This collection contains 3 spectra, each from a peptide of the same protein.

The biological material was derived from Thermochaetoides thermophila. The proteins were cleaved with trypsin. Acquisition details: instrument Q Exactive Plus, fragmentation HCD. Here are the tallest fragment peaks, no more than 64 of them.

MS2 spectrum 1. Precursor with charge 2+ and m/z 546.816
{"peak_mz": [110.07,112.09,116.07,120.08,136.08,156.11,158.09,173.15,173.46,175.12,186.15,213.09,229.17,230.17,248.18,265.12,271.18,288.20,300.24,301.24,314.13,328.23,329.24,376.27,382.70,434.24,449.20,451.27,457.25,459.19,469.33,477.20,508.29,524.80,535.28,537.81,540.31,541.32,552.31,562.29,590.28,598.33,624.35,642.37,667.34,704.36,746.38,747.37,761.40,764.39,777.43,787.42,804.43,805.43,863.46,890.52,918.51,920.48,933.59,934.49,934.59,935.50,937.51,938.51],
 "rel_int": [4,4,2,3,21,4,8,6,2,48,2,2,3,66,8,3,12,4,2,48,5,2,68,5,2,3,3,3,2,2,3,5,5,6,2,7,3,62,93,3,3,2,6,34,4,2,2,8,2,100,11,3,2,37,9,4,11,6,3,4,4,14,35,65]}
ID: (+229.16)-VPDTYLR, probability 99%
Interpreted peaks: imm(R-NH3) 112.09 | imm(Y) 136.08 | y1-NH3 158.09 | y1 175.12 | int PD 213.09 | whole tag 230.17 | int TY 265.12 | y2-NH3 271.18 | y2 288.20 | a1 301.24 | int PDT 314.13 | b1 329.24 | y6++ 382.70 | y3-NH3 434.24 | y3 451.27 | int PDTY 477.20 | y4-NH3 535.28 | precursor-H2O++ 537.81 | b3 541.32 | y4 552.31 | int PDTYL 590.28 | b4-H2O 624.35 | b4 642.37 | y5 667.34 | y6-H2O 746.38 | y6-NH3 747.37 | y6 764.39 | a5 777.43 | b5-H2O 787.42 | b5 805.43 | a6 890.52 | b6 918.51

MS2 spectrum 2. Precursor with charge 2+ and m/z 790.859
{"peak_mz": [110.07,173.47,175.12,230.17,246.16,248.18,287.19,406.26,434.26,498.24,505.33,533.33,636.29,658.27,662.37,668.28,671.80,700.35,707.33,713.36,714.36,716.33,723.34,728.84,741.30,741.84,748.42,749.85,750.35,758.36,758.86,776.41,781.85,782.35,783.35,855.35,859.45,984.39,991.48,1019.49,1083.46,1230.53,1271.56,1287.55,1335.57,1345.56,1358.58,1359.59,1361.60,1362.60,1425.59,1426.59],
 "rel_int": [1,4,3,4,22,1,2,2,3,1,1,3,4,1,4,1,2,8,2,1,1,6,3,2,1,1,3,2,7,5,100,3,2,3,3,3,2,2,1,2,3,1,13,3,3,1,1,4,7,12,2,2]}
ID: (+229.16)-GFVENM(+15.99)C(+57.02)HDAR, probability 99%
Interpreted peaks: imm(H) 110.07 | y1 175.12 | whole tag 230.17 | y2 246.16 | b1 287.19 | a2 406.26 | b2 434.26 | y4 498.24 | a3 505.33 | b3 533.33 | y5 658.27 | b4 662.37 | b9++ 668.28 | y6-CH4SO 741.30 | a5 748.42 | precursor-CH4SO++ 758.86 | b5 776.41 | precursor-H2O++ 781.85 | precursor-NH3++ 782.35 | y7-CH4SO 855.35 | b6-CH4SO 859.45 | y8-CH4SO 984.39 | y9-CH4SO 1083.46 | y10-CH4SO 1230.53 | b9-CH4SO 1271.56 | b9 1335.57

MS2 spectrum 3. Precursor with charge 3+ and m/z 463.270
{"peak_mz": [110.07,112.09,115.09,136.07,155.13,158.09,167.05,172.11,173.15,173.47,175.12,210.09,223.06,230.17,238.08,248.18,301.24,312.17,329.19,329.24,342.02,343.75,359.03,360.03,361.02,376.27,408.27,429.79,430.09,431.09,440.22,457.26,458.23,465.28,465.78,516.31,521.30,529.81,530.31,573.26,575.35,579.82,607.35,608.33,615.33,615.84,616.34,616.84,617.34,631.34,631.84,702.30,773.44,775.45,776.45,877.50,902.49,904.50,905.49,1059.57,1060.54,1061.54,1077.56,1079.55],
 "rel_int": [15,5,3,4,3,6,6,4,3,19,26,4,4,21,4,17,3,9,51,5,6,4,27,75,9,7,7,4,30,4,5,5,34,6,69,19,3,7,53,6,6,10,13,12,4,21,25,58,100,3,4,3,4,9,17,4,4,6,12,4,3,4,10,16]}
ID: (+229.16)-VK(+229.16)EDEPGR, probability 99%
Interpreted peaks: imm(R-NH3) 112.09 | y1-NH3 158.09 | y1 175.12 | whole tag 230.17 | a1 301.24 | y3-NH3 312.17 | y3 329.19 | b1 329.24 | b2++ 343.75 | b3++ 408.27 | y4-H2O 440.22 | precursor-H2O+++ 457.26 | y4 458.23 | b4++ 465.78 | b5-H2O++ 521.30 | b5++ 530.31 | y5 573.26 | b7++ 607.35 | y6 702.30

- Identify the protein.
  NAD-specific glutamate dehydrogenase (CTHT_0027020, G0S6V6, Chaetomium thermophilum).

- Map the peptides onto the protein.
  VKEDEPGR (65-72), GFVENMCHDAR (953-963), VPDTYLR (1058-1064).

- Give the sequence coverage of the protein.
  The covered part amounts to 26 of 1103 residues (2%).